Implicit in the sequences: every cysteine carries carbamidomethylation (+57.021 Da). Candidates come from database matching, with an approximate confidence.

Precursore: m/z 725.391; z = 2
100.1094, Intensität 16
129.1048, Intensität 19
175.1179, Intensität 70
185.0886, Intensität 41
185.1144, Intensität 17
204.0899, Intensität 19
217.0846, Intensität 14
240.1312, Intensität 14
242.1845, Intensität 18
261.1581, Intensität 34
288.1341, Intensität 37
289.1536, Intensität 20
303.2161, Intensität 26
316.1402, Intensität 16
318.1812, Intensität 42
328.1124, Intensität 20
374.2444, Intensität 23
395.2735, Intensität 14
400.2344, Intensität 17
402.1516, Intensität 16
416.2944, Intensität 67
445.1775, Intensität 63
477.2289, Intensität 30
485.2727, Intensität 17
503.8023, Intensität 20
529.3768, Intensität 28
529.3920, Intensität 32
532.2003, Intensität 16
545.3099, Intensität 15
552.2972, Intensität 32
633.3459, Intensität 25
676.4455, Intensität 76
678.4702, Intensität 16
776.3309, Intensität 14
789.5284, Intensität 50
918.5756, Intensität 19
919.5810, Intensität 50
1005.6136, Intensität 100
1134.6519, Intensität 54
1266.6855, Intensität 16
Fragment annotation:
175.1179,y1
303.2161,y2
416.2944,y3
529.3768,y4
676.4455,y5
789.5284,y6
395.2735,y6++
918.5756,y7
1005.6136,y8
1134.6519,y9
633.3459,y10++
185.0886,b2
445.1775,b4
532.2003,b5
288.1341,a3
242.1845,int LK
261.1581,int LF
374.2444,int LFL
477.2289,int SELF
Candidates, best first: {"(ac)-AAMESELFLLKR": "high"}
Modifications: acetylation on the N-terminus
Chemical formula: C65H108N16O19S
Calculated monoisotopic mass: 1448.7697 Da
Explained intensity: 64%
Cleavages seen: 10 of 11
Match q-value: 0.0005
Observed mass: 1448.767 Da

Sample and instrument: The sample was taken from Chlamydomonas reinhardtii. Cleaved with trypsin. The measurements were made on maXis.